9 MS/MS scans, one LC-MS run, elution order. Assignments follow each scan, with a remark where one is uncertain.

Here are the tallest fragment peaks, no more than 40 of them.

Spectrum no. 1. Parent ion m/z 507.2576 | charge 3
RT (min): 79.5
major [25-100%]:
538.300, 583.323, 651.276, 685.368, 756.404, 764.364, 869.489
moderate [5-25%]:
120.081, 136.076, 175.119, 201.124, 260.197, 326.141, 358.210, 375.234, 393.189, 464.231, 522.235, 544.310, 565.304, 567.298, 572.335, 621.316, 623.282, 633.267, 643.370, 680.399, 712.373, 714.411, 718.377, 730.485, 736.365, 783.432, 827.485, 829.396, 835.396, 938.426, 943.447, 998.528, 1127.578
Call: PASHEEIAFYTVR (99%)
Elemental formula: C69H102N18O21
Precursor mass error: +2.8 ppm
Neutral mass: 1518.751 Da
Assignments:
mz,ion
175.119,y1
375.234,y3
538.300,y4
685.368,y5
756.404,y6
869.489,y7
998.528,y8
1127.578,y9
393.189,b4
522.235,b5
651.276,b6
326.141,b6++
764.364,b7
835.396,b8
358.210,y3-NH3
633.267,b6-H2O
623.282,a6
736.365,a7
201.124,int. TV
120.081,imm F
136.076,imm Y

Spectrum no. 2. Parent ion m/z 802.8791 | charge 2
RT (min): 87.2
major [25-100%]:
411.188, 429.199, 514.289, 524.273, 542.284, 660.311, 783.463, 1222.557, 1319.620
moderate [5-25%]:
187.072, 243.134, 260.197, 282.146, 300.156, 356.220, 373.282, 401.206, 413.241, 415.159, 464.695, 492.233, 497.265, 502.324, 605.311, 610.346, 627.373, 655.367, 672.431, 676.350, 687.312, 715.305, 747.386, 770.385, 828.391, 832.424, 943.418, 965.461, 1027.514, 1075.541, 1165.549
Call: DAVPGAEW(+31.99)AAIDETK (90%)
Elemental formula: C69H105N17O27
Precursor mass error: +4.4 ppm
Neutral mass: 1603.744 Da
Assignments:
mz,ion
492.233,y4
605.311,y5
676.350,y6
747.386,y7
965.461,y8
1165.549,y10
1222.557,y11
1319.620,y12
660.311,y12++
187.072,b2
300.156,int. AID
429.199,int. AIDE

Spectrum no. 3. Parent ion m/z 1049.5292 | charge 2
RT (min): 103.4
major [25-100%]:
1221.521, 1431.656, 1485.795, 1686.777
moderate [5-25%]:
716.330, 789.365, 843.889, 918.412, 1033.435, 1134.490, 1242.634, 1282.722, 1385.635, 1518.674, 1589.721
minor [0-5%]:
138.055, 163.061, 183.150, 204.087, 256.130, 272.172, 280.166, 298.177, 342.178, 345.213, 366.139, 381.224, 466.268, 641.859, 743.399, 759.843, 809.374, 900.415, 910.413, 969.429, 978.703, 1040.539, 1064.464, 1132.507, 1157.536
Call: LSPLPASPLSTDEC(+57.02)SAAQPR via the M+1 peak (99%)
Elemental formula: C88H145N25O32S
Neutral mass: 2097.044 Da (M+1 peak)
Assignments:
mz,ion
272.172,y2
789.365,y7
918.412,y8
1033.435,y9
1134.490,y10
1221.521,y11
1431.656,y13
716.330,y13++
1518.674,y14
759.843,y14++
1589.721,y15
1686.777,y16
843.889,y16++
298.177,b3
280.166,b3-H2O
256.130,int. PAS
466.268,int. PLPAS

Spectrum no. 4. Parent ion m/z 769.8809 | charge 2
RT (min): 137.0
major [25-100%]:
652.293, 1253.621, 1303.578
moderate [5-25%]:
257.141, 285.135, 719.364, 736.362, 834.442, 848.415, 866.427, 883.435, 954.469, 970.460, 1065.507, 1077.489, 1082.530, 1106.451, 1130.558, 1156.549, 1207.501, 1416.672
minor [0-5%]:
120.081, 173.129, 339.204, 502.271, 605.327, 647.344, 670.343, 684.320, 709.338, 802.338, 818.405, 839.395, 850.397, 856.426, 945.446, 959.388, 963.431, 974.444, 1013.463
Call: HFPSVNWTTSFSK via the M+1 peak (85%)
Elemental formula: C72H100N18O20
Neutral mass: 1537.747 Da (M+1 peak)
Assignments:
mz,ion
670.343,y6
856.426,y7
970.460,y8
1156.549,y10
1253.621,y11
285.135,b2
839.395,y7-NH3
850.397,b7-H2O
257.141,a2
120.081,imm F

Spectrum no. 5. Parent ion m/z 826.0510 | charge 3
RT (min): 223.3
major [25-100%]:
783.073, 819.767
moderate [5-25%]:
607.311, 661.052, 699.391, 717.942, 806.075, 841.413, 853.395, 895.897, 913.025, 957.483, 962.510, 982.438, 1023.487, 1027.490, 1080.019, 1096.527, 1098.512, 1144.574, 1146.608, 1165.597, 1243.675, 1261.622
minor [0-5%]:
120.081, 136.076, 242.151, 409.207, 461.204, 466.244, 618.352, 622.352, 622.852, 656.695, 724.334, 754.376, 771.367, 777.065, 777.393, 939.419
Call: TDSATSLHDTSPSFWSFPTFDK via the M+2 peak (60%)
Neutral mass: 2475.131 Da (M+2 peak)
Assignments:
mz,ion
409.207,y3
607.311,y5
754.376,y6
841.413,y7
1027.490,y8
724.334,b14++
120.081,imm F

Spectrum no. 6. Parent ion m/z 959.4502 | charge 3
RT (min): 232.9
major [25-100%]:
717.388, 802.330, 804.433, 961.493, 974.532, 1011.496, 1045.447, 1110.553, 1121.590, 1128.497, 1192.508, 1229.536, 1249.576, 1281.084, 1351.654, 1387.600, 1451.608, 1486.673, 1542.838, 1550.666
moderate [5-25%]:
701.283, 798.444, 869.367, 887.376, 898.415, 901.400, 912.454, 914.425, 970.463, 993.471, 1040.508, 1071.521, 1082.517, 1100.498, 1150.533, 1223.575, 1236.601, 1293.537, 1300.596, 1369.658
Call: AGAQAGGGHRHAC(+57.02)AEC(+57.02)GKTYATSSNLSR via the M+1 peak (35%); or DGSGLPESLAGGVNYDRSHC(+57.02)ISAGGGGER via the M+1 peak (10%)
Neutral mass: 2875.329 Da (M+1 peak)
Assignments (top candidate):
mz,ion
1071.521,b12
1082.517,y10-NH3

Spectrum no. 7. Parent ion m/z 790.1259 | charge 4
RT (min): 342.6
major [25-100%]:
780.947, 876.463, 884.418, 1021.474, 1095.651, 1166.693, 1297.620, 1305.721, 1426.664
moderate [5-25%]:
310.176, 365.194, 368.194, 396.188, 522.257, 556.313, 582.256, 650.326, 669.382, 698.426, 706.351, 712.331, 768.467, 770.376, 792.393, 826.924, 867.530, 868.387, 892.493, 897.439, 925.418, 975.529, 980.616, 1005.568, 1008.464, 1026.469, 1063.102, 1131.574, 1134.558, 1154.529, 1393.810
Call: INHIGDW(+31.99)GTQFGM(+15.99)LIEYLHSQFPDYK (90%)
Elemental formula: C145H205N35O43S
Precursor mass error: +3.0 ppm
Neutral mass: 3156.474 Da
Assignments:
mz,ion
310.176,y2
522.257,y4
884.418,y7
1021.474,y8
1134.558,y9
1297.620,y10
1426.664,y11
770.376,y12++
826.924,y13++
365.194,b3
650.326,b6
868.387,b7
925.418,b8
1026.469,b9
1154.529,b10
1008.464,b9-H2O

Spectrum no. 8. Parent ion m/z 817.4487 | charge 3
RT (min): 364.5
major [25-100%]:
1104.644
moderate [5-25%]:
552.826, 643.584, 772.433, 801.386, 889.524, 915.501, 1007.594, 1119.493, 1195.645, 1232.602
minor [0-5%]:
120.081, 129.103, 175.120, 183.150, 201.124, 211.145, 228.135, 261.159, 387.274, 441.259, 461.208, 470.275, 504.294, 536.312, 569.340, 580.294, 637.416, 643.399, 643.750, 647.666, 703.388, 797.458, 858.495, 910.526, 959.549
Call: SAM(+15.99)EGLTIWNLLPPLIDVHSVK via the M+1 peak (90%)
Elemental formula: C112H181N27O32S
Neutral mass: 2449.324 Da (M+1 peak)
Assignments:
mz,ion
470.275,y4
569.340,y5
797.458,y7
910.526,y8
1007.594,y9
504.294,y9++
1104.644,y10
552.826,y10++
1119.493,b10
1232.602,b11
129.103,y1-H2O
801.386,b8-H2O
183.150,int. LP-CO
211.145,int. LP
228.135,int. NL
536.312,int. PPLID

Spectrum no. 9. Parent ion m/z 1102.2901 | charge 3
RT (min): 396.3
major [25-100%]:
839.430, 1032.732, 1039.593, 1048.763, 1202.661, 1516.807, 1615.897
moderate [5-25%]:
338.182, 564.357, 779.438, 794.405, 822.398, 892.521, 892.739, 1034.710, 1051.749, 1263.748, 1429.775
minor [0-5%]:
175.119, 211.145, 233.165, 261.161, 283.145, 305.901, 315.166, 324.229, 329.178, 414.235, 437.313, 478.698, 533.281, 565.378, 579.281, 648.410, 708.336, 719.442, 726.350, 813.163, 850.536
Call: LFYTSNIPIILQTALVSNLYFLSQLLYR via the M+1 peak (90%)
Elemental formula: C159H247N35O41
Neutral mass: 3303.848 Da (M+1 peak)
Assignments:
mz,ion
175.119,y1
338.182,y2
564.357,y4
779.438,y6
892.521,y7
1039.593,y8
1202.661,y9
1429.775,y11
1516.807,y12
1615.897,y13
261.161,b2
726.350,b6
839.430,b7
708.336,b6-H2O
822.398,b7-NH3
233.165,a2
211.145,int. IP
315.166,int. SNI
324.229,int. IPI
414.235,int. LQTA
437.313,int. IPII

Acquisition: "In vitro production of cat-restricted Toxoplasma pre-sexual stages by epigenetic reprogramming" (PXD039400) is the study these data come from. Species listed for the study: Homo sapiens and Toxoplasma gondii RH. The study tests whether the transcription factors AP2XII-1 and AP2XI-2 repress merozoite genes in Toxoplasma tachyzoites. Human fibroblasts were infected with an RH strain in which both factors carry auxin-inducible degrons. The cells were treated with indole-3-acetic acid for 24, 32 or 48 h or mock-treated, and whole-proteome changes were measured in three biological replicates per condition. Experimental condition: strain: RH AP2XII-1 mAID / AP2XI-2 mAID; material: infected human foreskin fibroblast cells; genotype: AP2XII-1 and AP2XI-2 conditional double knockdown (auxin-inducible degron); treatment: indole-3-acetic acid (AP2 depletion); time: 48 h; medium: DMEM with 10% fetal bovine serum. Digestion enzyme: trypsin. The instrument was Q Exactive HF.